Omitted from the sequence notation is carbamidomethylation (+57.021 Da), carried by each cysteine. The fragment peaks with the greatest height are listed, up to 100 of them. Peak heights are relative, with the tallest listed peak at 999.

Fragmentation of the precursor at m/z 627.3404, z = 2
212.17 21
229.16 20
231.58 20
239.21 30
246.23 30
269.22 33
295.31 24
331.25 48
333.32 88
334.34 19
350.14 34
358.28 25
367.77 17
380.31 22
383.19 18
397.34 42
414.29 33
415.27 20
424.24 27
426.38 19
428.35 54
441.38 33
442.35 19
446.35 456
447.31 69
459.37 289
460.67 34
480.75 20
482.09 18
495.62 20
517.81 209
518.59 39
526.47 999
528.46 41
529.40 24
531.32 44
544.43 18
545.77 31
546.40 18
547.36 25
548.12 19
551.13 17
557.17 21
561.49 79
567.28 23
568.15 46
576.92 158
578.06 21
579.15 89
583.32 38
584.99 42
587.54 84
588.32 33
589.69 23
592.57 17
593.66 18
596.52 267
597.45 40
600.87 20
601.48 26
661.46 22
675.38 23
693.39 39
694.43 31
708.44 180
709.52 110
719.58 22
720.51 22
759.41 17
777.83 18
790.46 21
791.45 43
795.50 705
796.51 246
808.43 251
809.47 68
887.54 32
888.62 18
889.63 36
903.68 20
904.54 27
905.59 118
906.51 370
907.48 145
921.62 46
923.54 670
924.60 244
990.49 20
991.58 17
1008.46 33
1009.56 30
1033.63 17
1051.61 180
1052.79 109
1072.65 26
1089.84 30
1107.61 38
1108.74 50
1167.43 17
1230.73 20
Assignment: TTKQSFDLSVK
Estimated confidence: 99%
Precursor mass error: -0.1 ppm
Explained intensity: 71%
Protein: Apolipoprotein B-100 (APOB, P04114)
Precursor neutral mass: 1252.666 Da
Residues the ladder does not order: none
Assigned peaks:
246.23: y2
333.32: y3
446.35: y4
561.49: y5
708.44: y6
795.50: y7
923.54: y8
1051.61: y9
526.47: y9^2
576.92: y10^2
331.25: b3
459.37: b4
693.39: b6
808.43: b7
921.62: b8
1008.46: b9
1107.61: b10
428.35: y4-H2O
905.59: y8-H2O
906.51: y8-NH3
441.38: b4-H2O
675.38: b6-H2O
790.46: b7-H2O
791.45: b7-NH3
904.54: b8-NH3
447.31: y4+i
796.51: y7+i
809.47: b7+i
907.48: y8-NH3+i
924.60: y8+i
1052.79: y9+i

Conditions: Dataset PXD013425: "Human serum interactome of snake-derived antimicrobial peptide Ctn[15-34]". The analysed material came from Homo sapiens. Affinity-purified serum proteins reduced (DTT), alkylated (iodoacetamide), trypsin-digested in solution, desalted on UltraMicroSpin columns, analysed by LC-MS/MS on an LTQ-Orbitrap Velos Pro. Protease used: trypsin. Precursors were fragmented using CID; instrument: LTQ Orbitrap Velos. Expect fragment mass errors of up to 0.5 m/z.